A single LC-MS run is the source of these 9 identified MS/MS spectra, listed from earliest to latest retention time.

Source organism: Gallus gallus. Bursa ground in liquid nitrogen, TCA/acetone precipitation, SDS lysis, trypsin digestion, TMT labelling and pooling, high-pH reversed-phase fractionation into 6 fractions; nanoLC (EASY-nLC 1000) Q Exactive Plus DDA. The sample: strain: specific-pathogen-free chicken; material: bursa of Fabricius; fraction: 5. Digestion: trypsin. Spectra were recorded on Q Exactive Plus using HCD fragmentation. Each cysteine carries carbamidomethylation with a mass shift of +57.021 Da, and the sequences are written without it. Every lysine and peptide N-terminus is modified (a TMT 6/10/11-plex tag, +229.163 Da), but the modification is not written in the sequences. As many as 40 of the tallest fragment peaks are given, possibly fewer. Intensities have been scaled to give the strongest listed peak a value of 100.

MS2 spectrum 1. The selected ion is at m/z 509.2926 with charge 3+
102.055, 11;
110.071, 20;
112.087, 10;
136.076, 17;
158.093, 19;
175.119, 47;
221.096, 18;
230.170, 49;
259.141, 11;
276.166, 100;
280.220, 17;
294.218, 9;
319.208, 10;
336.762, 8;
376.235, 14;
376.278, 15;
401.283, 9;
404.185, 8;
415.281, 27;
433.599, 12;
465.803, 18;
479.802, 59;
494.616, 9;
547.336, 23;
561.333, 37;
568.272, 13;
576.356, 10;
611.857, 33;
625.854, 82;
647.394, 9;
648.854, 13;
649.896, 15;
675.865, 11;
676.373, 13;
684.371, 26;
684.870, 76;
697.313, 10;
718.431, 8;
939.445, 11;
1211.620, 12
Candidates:
#1 KLEEYETR (99%)
Error: +0.4 ppm
Order not fixed by the main ion series: L2-E3
Annotated peaks:
276.166 → y2
625.854 → b6^2
479.802 → b4^2
230.170 → cleaved tag
175.119 → y1
561.333 → b5^2
415.281 → b3^2
158.093 → y1-17
136.076 → Imm-Y
568.272 → y4
676.373 → b7^2
259.141 → y2-17
939.445 → y7
102.055 → Imm-E
112.087 → Imm-R-17
697.313 → y5
294.218 → b1^2

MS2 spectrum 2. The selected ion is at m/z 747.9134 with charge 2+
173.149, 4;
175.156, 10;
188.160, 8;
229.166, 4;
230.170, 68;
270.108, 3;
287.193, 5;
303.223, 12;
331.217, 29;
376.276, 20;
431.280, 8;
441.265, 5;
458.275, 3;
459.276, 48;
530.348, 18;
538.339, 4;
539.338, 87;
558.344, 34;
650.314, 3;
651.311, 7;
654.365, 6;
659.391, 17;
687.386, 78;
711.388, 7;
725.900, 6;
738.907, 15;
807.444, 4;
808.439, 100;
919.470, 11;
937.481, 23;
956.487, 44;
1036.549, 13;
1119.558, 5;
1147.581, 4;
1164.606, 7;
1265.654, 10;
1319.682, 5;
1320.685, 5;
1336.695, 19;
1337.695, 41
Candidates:
#1 TQVEPGDYK (99%)
Error: -0.6 ppm
Order not fixed by the main ion series: none
Annotated peaks:
808.439 → y5
539.338 → y2
687.386 → b4
230.170 → cleaved tag
459.276 → b2
956.487 → b7
558.344 → b3
331.217 → b1
937.481 → y6
376.276 → y1
530.348 → a3
659.391 → a4
738.907 → parent-18^2
1036.549 → y7
303.223 → a1
919.470 → y6-18
431.280 → a2
1164.606 → y8
711.388 → y4
654.365 → y3
1119.558 → b8
441.265 → b2-18
1147.581 → y8-17
270.108 → int. PGD

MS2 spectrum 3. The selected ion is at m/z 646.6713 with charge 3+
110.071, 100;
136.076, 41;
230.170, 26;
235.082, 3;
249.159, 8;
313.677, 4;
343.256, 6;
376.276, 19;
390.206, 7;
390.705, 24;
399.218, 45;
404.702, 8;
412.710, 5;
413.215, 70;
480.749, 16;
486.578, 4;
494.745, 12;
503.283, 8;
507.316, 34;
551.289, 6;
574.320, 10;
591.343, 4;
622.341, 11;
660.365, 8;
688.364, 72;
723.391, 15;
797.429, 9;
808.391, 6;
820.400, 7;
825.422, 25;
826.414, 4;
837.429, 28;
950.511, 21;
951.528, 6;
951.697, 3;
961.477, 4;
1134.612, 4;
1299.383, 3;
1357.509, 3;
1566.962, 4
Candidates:
#1 ICANHYINTDMK (99%)
Error: +0.8 ppm
Order not fixed by the main ion series: none
Annotated peaks:
110.071 → Imm-H
688.364 → b4
413.215 → b5^2
136.076 → Imm-Y
507.316 → y2
837.429 → y5
230.170 → cleaved tag
825.422 → b5
950.511 → y6
376.276 → y1
723.391 → y4
494.745 → b6^2
622.341 → y3
574.320 → b3
797.429 → a5
404.702 → b5-17^2
503.283 → b2
660.365 → a4
820.400 → y5-17
343.256 → b1
551.289 → b7^2
808.391 → b5-17

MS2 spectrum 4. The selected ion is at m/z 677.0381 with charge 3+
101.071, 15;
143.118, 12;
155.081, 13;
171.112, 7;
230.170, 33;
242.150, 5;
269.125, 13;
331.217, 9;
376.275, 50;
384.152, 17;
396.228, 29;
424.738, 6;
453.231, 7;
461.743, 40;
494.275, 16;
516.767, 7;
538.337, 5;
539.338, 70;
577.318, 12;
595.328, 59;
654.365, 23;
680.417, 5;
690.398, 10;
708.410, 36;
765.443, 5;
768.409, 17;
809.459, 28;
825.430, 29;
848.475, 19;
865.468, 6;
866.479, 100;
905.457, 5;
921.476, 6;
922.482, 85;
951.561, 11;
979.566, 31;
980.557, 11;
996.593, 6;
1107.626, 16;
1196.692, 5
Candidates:
#1 TYTITGLQPGNDYK (99%)
Error: -0.4 ppm
Order not fixed by the main ion series: none
Annotated peaks:
866.479 → b6
922.482 → y6
539.338 → y2
595.328 → b3
376.275 → y1
461.743 → y6^2
708.410 → b4
230.170 → cleaved tag
979.566 → b7
825.430 → y5
809.459 → b5
654.365 → y3
848.475 → b6-18
768.409 → y4
384.152 → int. PGND
494.275 → b2
1107.626 → b8
101.071 → Imm-Q
155.081 → int. PG
269.125 → int. PGN
143.118 → int. GL-28
577.318 → b3-18
690.398 → b4-18
331.217 → b1
171.112 → int. GL
516.767 → y7-18^2
453.231 → y6-17^2
680.417 → a4
242.150 → int. LQ
905.457 → y6-17

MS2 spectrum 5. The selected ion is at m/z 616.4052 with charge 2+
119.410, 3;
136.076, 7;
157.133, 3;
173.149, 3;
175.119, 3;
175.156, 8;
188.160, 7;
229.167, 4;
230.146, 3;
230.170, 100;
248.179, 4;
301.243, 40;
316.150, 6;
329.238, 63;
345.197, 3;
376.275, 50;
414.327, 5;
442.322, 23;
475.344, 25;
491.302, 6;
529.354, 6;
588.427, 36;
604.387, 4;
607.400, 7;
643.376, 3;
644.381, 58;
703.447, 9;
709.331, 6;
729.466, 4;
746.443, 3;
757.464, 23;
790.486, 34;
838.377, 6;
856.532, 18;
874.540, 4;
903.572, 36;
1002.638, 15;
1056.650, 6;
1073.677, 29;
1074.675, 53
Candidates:
#1 VISDIVK (99%)
Error: +0.4 ppm
Order not fixed by the main ion series: none
Annotated peaks:
230.170 → cleaved tag
329.238 → b1
644.381 → b4
376.275 → y1
301.243 → a1
903.572 → y6
588.427 → y3
790.486 → y5
475.344 → y2
442.322 → b2
757.464 → b5
856.532 → b6
607.400 → parent-18^2
316.150 → int. ISD
529.354 → b3
414.327 → a2
729.466 → a5

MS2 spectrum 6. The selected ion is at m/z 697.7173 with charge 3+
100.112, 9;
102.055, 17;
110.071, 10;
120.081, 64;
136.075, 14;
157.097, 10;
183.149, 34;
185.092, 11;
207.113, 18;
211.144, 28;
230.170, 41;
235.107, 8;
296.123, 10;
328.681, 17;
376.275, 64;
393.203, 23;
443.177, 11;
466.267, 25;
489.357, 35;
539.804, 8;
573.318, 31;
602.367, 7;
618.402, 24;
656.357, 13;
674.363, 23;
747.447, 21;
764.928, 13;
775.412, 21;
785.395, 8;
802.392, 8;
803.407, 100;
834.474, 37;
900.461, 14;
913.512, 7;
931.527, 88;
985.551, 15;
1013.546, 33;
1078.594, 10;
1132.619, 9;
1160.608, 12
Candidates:
#1 ASGQTEPLFPSEEIK (99%)
Error: -0.0 ppm
Order not fixed by the main ion series: A1-Q4
Annotated peaks:
803.407 → b6
931.527 → y6
120.081 → Imm-F
376.275 → y1
230.170 → cleaved tag
834.474 → y5
489.357 → y2
183.149 → int. PL-28
1013.546 → b8
573.318 → b4
211.144 → int. PL
466.267 → y6^2
618.402 → y3
674.363 → b5
747.447 → y4
775.412 → a6
102.055 → Imm-E
985.551 → a8
900.461 → b7
656.357 → b5-18
1160.608 → b9
443.177 → int. PSEE
185.092 → int. PS
1078.594 → y7
157.097 → int. PS-28
1132.619 → a9
785.395 → b6-18
539.804 → y7^2
913.512 → y6-18

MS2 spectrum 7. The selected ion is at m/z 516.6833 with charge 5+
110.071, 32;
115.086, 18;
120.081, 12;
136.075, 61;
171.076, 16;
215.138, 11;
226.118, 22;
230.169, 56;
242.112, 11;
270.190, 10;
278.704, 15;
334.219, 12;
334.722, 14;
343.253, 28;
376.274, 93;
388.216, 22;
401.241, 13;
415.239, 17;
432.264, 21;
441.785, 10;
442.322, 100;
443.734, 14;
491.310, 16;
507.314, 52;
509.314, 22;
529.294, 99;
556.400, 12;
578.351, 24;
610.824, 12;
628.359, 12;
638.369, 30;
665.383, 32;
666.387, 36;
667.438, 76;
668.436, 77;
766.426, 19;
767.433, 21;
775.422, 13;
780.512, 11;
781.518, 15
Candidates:
#1 RPASSTIDYTELLQHFDK (90%)
Error: +0.2 ppm
Order not fixed by the main ion series: R1-T6, I7-D8, T10-Q14, F16-D17
Annotated peaks:
529.294 → b8^2
376.274 → y1
136.075 → Imm-Y
230.169 → cleaved tag
110.071 → Imm-H
638.369 → y3
388.216 → y4^2
415.239 → b6^2
443.734 → y5-17^2
775.422 → y4
120.081 → Imm-F
610.824 → b9^2
Likely also present: IVPQITSAMK (3+), giving b2 442.322, y2 507.314, y3 578.351, y4 665.383, y5 766.426, b5 780.512

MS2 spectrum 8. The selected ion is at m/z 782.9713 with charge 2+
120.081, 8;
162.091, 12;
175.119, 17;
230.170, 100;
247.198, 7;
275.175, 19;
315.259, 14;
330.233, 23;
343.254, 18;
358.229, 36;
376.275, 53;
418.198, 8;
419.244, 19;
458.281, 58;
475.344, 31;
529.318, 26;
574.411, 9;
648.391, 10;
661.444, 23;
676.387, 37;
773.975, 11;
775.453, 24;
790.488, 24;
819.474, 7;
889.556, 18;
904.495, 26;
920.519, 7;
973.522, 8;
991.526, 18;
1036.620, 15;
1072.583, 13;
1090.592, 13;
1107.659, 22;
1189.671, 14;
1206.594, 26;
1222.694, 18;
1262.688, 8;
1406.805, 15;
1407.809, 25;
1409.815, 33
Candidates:
#1 LDAFVESVVK (99%)
Error: +0.2 ppm
Order not fixed by the main ion series: none
Annotated peaks:
230.170 → cleaved tag
458.281 → b2
376.275 → y1
676.387 → b4
475.344 → y2
529.318 → b3
904.495 → b6
790.488 → y5
775.453 → b5
661.444 → y4
1107.659 → y8
991.526 → b7
343.254 → b1
1222.694 → y9
889.556 → y6
1036.620 → y7
1189.671 → b9
315.259 → a1
1090.592 → b8
1072.583 → b8-18
648.391 → a4
574.411 → y3
973.522 → b7-18
120.081 → Imm-F

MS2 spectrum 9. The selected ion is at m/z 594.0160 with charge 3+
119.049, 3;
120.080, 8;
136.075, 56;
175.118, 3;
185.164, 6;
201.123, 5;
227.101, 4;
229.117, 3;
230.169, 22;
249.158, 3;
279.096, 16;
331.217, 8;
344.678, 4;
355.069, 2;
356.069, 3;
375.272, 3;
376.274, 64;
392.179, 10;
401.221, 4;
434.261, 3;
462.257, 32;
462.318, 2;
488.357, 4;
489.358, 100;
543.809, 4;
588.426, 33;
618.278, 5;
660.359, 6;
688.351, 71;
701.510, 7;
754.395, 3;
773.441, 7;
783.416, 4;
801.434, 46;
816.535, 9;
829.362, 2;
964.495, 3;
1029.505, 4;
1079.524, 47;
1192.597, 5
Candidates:
#1 TMPELYDLVLK (99%)
Error: +0.2 ppm
Order not fixed by the main ion series: P3-E4
Annotated peaks:
489.358 → y2
688.351 → b4
376.274 → y1
136.075 → Imm-Y
1079.524 → b7
801.434 → b5
588.426 → y3
462.257 → b2
230.169 → cleaved tag
279.096 → int. YD
392.179 → int. LYD
816.535 → y5
331.217 → b1
773.441 → a5
701.510 → y4
660.359 → a4
618.278 → int. PELYD
1192.597 → b8
201.123 → int. DL-28
227.101 → int. PE
434.261 → a2
964.495 → b6
229.117 → int. DL